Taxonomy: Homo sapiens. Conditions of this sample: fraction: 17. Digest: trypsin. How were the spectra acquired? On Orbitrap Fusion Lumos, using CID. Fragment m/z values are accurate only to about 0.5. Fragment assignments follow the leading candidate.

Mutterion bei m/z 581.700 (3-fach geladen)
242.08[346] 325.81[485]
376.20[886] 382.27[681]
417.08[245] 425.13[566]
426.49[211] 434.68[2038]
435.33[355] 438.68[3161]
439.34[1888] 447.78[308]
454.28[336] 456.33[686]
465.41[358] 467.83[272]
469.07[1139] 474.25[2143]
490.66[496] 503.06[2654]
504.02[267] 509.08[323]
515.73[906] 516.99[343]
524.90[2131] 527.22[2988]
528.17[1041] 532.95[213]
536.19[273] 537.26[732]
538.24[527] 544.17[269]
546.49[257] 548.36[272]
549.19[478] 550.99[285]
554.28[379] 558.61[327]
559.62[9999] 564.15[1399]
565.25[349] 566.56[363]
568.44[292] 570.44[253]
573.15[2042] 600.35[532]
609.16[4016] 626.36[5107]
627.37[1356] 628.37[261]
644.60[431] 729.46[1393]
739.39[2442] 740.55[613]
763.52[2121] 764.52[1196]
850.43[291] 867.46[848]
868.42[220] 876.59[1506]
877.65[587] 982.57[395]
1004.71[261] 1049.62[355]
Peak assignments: y1+ (376.20), y2+ (527.22), y3+ (626.36), y4+ (739.39), y5+ (867.46), y5++ (434.68), y9++ (644.60), b2+ (456.33), b5+ (763.52), b5++ (382.27), b6+ (876.59), b6++ (438.68), b7+ (1004.71), b7++ (503.06), b8++ (559.62), b9++ (609.16), y5-NH3+ (850.43), y2+ iso1 (528.17), y3+ iso1 (627.37), y4+ iso1 (740.55), b5+ iso1 (764.52), y5+ iso1 (868.42), b6+ iso1 (877.65)
Proposed peptide: [TMT6plex]-LLPPLLQIVC[Trioxidation]K[TMT6plex]
Certainty: 0.90
Theoretical neutral mass: 1742.0782 Da
Backbone bonds with an ion: 7 of 10
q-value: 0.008
Protein match: Importin-4 (IPO4, Q8TEX9)
Residues: 391-401
Taxon: Homo sapiens
Neutral mass: 1742.078 Da
Residues the ladder does not order: L1-L2, P3-L5